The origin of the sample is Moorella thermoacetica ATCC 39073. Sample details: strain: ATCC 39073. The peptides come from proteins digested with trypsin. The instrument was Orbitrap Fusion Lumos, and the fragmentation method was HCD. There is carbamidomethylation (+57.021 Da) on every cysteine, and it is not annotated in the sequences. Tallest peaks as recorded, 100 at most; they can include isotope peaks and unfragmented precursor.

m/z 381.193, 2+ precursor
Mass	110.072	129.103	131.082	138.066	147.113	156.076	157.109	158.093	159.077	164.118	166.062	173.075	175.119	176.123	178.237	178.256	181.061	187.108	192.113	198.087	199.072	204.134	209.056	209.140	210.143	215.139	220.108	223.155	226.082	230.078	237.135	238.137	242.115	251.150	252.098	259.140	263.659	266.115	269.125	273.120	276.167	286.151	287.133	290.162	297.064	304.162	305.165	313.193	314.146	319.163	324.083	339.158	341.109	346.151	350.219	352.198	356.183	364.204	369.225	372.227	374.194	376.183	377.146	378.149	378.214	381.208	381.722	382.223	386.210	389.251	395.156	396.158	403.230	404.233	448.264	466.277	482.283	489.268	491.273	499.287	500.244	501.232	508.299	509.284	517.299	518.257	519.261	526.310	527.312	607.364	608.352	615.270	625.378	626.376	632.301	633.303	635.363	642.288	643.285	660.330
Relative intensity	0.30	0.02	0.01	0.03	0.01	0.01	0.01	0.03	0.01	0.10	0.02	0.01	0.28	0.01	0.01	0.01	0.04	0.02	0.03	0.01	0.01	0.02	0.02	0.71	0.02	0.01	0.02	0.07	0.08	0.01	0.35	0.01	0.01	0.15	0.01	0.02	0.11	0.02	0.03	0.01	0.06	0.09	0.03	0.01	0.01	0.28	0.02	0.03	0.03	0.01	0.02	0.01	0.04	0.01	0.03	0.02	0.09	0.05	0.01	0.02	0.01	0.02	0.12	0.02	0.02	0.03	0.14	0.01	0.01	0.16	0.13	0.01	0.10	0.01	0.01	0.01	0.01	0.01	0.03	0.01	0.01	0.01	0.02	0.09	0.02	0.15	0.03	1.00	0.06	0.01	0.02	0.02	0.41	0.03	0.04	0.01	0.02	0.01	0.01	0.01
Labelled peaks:
  129.103 y1-H2O+
  131.082 a2+
  147.113 y1+
  159.077 b2+
  187.108 y2-NH3+
  204.134 y2+
  273.120 b3+
  319.163 y3+
  376.183 y4+
  489.268 y5+
  615.270 b7+
  660.330 y7+
Proposed sequence: TGNIGDGK (90%)
PTMs: none
Molecular formula: C30H52N10O13
Calculated monoisotopic mass: 760.3715 Da
Explained intensity: 3%
Backbone bonds with an ion: 7 of 7
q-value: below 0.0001
Observed mass: 760.371 Da
Residues the ladder does not order: none